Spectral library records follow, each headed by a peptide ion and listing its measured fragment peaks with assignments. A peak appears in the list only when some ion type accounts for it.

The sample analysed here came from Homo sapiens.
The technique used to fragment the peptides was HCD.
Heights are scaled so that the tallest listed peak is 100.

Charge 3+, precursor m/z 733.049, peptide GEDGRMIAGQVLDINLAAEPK
[
101.07; 20 [immonium Q]
129.07; 15 [internal AG]
129.10; 24 [y1-H2O]
130.09; 23 [y1-NH3]
147.11; 35 [y1]
186.09; 26 [internal GQ]
187.07; 18 [b2]
201.12; 28 [internal LD-CO]
228.13; 18 [internal QV]
229.12; 24 [internal LD]
244.17; 86 [y2]
245.13; 15 [internal MI]
257.12; 23 [internal AGQ]
343.16; 14 [internal DIN]
355.20; 24 [y3-H2O]
444.25; 23 [y4]
456.24; 14 [internal QVLD]
508.24; 40 [b10^2+]
515.29; 38 [y5]
557.77; 36 [b11^2+]
628.37; 23 [y6]
742.41; 55 [y7]
759.34; 39 [b7]
830.38; 52 [b8]
855.50; 41 [y8]
887.40; 26 [b9]
970.52; 100 [y9]
1015.46; 93 [b10]
1083.60; 74 [y10]
1086.54; 17 [a11]
1114.53; 41 [b11]
1182.67; 18 [y11]
]
Certainty: confident